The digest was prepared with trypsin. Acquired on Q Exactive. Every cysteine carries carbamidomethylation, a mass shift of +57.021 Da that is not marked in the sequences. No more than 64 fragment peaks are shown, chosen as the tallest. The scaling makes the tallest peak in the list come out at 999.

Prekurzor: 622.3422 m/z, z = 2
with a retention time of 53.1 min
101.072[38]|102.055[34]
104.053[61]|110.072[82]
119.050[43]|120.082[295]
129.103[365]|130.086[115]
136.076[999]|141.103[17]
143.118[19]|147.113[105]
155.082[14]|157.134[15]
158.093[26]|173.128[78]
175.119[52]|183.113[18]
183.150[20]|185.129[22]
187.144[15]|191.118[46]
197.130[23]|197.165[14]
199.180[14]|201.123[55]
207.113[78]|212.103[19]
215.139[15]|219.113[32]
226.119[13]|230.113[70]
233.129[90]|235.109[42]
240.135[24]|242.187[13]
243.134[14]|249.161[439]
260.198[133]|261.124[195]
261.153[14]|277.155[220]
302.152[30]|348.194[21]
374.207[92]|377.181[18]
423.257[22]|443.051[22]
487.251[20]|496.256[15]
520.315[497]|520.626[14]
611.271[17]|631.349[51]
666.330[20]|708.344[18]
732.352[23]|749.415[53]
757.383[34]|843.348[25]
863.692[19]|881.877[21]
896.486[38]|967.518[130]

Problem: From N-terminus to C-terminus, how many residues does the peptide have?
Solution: Residue count: 10.

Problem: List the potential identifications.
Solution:
#1 IYAFTQPYLK (0.99)

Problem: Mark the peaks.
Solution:
imm(Y): 136.076
y4+: 520.315
a2+: 249.161
y1-H2O+: 129.103
imm(F): 120.082
b2+: 277.155
int. PY: 261.124
y2+: 260.198
y8+: 967.518
y1-NH3+: 130.086
y1+: 147.113
int. PYL: 374.207
int. PY-CO: 233.129
int. YA-CO: 207.113
int. TQ: 230.113
y6+: 749.415
y5-NH3+: 631.349
int. AF-CO: 191.118
int. YA: 235.109
y7+: 896.486
imm(Q): 101.072
int. AF: 219.113
y3+: 423.257
b3+: 348.194
int. TQ-H2O: 212.103
int. FTQ: 377.181
y2-H2O+: 242.187
int. QP: 226.119

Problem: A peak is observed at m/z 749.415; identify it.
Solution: m/z 749.415 corresponds to y6+, i.e. the last 6 residues (TQPYLK), charge 1+.

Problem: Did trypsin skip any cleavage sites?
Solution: Zero missed sites.